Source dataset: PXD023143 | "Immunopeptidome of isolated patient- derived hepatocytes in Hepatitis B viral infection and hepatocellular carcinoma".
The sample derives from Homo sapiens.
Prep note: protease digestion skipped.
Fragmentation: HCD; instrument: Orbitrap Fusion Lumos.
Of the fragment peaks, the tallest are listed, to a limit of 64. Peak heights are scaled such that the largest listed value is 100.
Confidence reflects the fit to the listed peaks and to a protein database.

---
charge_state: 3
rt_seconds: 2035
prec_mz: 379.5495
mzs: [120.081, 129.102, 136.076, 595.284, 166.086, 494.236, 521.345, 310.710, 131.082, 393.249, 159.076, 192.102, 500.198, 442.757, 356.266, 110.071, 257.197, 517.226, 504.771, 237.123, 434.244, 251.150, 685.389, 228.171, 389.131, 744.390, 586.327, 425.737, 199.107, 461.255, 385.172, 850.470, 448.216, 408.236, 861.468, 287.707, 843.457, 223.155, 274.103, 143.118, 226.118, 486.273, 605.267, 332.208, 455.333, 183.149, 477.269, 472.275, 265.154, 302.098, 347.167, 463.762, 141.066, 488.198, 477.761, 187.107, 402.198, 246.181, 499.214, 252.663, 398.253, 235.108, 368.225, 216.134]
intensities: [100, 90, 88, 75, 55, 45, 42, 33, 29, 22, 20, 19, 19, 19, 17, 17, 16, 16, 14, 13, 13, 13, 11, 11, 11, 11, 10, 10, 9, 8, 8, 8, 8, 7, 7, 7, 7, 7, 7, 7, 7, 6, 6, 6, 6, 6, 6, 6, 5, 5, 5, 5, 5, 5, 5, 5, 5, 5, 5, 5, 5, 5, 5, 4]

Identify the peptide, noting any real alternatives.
{"KSADDVKKVF": 0.99}

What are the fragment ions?
120.081 imm(F) | 166.086 y1 | 521.345 y4 | 310.710 y5²⁺ | 393.249 y3 | 500.198 b5-NH3 | 356.266 internal VKK | 517.226 b5 | 504.771 y9²⁺ | 389.131 internal SADD | 744.390 b7 | 425.737 y7²⁺ | 199.107 b2-NH3 | 461.255 y8²⁺ | 385.172 b4-NH3 | 850.470 y7 | 274.103 internal SAD | 455.333 internal VKKV | 265.154 y2 | 302.098 internal ADD | 402.198 b4 | 499.214 b5-H2O | 252.663 y4-NH3²⁺ | 368.225 y6²⁺ | 216.134 b2

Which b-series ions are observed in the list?
b2, b4, b5 and b7.

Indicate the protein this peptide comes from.
Parvalbumin alpha (PVALB, P20472), residues 39 to 48.

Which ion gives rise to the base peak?
The m/z 120.081 peak is imm(F), meaning the immonium ion of phenylalanine.